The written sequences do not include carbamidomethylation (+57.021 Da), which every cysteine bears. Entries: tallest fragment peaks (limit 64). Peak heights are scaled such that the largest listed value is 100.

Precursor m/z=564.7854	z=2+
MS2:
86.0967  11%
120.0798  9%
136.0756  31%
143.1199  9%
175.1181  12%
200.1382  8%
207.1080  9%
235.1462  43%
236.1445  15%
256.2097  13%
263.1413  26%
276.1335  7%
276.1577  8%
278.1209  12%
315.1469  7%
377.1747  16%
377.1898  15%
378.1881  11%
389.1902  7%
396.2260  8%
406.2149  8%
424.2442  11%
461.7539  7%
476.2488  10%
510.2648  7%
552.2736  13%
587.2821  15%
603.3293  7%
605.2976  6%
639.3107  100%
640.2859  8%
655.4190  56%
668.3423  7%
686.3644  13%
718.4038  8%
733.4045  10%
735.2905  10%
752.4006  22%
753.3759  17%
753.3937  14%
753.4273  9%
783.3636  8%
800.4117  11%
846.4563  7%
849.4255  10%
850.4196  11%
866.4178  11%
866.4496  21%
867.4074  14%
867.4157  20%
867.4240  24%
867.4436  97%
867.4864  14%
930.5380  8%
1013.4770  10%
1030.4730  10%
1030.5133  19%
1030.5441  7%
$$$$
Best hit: VYNISEFTR
Est. probability: 0.99
Lower-ranked matches: nothing close
Mods: none; Calculated mass: 1127.5611 Da; Backbone bonds with an ion: 5 of 8; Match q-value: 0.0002; Protein's organism: Homo sapiens; Precursor neutral mass: 1127.556 Da; Stretches of unproven order: V1-Y2, E6-T8
Identified fragments: 86.10 immonium L/I, 120.08 immonium F, 136.08 immonium Y, 175.12 y_1, 235.15 a_2, 263.14 b_2, 377.17 b_3, 406.21 y_3-NH3, 552.27 y_4, 639.31 y_5, 752.40 y_6, 849.43 y_7-NH3, 866.45 y_7

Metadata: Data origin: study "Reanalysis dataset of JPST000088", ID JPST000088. organism=Homo sapiens. Proteolysis: trypsin. Note that the instrument was TripleTOF 5600.